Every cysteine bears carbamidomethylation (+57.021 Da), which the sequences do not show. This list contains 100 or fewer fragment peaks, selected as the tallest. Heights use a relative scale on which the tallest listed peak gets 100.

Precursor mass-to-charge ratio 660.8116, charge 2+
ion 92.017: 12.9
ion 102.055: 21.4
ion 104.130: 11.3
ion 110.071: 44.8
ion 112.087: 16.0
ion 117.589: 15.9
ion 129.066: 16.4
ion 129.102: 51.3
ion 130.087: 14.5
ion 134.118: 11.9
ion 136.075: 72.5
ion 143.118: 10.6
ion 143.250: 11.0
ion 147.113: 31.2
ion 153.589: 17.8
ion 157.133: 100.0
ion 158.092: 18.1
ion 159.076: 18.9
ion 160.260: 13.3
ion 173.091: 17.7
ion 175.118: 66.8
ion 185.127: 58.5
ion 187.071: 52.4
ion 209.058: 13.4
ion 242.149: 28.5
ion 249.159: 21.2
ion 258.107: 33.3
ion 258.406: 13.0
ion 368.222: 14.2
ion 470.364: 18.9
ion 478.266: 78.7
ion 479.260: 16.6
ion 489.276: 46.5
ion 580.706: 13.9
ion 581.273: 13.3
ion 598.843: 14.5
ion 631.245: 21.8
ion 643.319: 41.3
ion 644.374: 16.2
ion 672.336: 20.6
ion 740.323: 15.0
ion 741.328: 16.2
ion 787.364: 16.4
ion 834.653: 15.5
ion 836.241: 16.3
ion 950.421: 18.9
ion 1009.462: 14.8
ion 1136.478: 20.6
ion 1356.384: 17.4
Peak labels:
y1 147.11
y4 478.27
y6 672.34
y7 787.36
y8 950.42
y10 1136.48
b2 185.13
b3 242.15
y1-H2O 129.10
y1-NH3 130.09
a2 157.13
internal-AGE 258.11
imm E 102.06
imm H 110.07
imm Y 136.08
Potential peptides: {"LAGEYDGHPSFK": "99%"}
Modified residues: none
Chemical formula: C60H85N15O19
Calculated monoisotopic mass: 1319.6146 Da
Error: -4.5 ppm
Bonds covered: 7 of 11
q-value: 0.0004
Protein: DsrE family protein (NITMOv2_4227, A0A0K2GI45)
Position in protein: 95-106
Species: Nitrospira moscoviensis
Neutral mass: 1319.609 Da
Order not shown by the fragments: L1-A2, G7-H8, P9-F11

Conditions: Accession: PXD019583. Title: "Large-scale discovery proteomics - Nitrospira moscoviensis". The sample comes from Nitrospira moscoviensis. Sample details: run type: fraction series; strain: M-1; genome: NZ_CP011801.1; material: cells; medium: NOB mineral salts medium with nitrite; setting: membrane bioreactor, steady state; extract: soluble protein fraction, high pH reversed-phase fractionated; fraction: high pH fraction 3. The proteins were cleaved with trypsin. Spectra from Q Exactive.